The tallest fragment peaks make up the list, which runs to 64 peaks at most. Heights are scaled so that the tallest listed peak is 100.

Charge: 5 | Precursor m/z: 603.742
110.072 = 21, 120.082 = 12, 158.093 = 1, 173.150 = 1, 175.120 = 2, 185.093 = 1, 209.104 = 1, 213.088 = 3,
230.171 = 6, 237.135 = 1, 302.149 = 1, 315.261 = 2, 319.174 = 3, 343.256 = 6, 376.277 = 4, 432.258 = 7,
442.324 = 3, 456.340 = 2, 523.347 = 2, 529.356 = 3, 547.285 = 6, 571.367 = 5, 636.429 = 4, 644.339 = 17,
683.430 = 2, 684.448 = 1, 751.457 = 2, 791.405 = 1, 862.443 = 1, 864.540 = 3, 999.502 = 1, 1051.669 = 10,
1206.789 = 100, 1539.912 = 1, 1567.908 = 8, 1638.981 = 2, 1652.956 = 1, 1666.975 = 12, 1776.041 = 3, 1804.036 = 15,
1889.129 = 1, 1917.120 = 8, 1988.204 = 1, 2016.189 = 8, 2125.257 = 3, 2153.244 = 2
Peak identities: 110.072 = immonium H; 120.082 = immonium F; 158.093 = y1-NH3+; 175.120 = y1+; 185.093 = internal SP; 209.104 = internal HA; 213.088 = internal PD; 230.171 = whole tag; 237.135 = internal VH; 302.149 = y3-NH3+; 315.261 = a1+; 319.174 = y3+; 343.256 = b1+; 432.258 = y4+; 442.324 = b2+; 529.356 = b3+; 547.285 = y5+; 644.339 = y6+; 683.430 = b5+; 791.405 = y7+; 862.443 = y8+; 999.502 = y9+; 1539.912 = a12+; 1567.908 = b12+; 1638.981 = a13+; 1666.975 = b13+; 1776.041 = a14+; 1804.036 = b14+; 1889.129 = a15+; 1917.120 = b15+; 1988.204 = a16+; 2016.189 = b16+; 2125.257 = a17+; 2153.244 = b17+
ID: [+229.1629]-LVSPGLFERPLEVHLVHAFPDISGR
Chance of being right: 0.99
Could also be: -
Modifications: a TMT 6/10/11-plex tag on the N-terminus
Chemical formula: C137[13C]4H221N36[15N]O36
Calculated mass: 3013.6705 Da
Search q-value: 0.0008
Source protein: Universal stress protein (H16_B0438, Q0K438)
Protein's organism: Cupriavidus necator
Measured neutral mass: 3013.674 Da

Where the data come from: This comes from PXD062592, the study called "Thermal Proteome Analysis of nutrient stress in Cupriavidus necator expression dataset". The sample was sourced from Cupriavidus necator H16. The proteins had been digested by trypsin. Mass spectrometer: Q Exactive. The peak lists were processed by MaxQuant, which moves fragments of known charge to their 1+ m/z.